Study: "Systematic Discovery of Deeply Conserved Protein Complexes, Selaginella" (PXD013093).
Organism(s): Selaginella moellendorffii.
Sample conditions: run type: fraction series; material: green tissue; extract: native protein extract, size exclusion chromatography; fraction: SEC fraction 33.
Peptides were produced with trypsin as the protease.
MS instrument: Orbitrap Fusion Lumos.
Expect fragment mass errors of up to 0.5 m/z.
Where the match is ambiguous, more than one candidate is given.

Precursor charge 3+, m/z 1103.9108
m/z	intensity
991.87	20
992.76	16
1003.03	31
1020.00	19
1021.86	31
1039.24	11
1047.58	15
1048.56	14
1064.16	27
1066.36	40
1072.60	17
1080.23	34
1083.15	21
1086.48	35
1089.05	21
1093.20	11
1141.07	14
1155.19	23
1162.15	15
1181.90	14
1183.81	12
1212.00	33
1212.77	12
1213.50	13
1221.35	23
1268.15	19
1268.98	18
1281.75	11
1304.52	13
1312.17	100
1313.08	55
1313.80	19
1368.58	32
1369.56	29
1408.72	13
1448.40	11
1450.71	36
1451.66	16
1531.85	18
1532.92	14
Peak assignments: {"y22++": 1212.00, "y23++": 1268.15, "y24++": 1312.17, "y25++": 1368.58}
Proposed peptide: TFYYLSLNNVLFEGILLKPSM[+15.9949]VTPGADYK (90%)
Modified residues: oxidation on M21
Chemical formula: C156H237N33O44S
Calculated mass: 3308.7043 Da
Mass error: +1.9 ppm
Intensity explained: 20%
Bond coverage: 4 of 28
Measured neutral mass: 3308.711 Da
Residues the ladder does not order: T1-Y4, N8-K29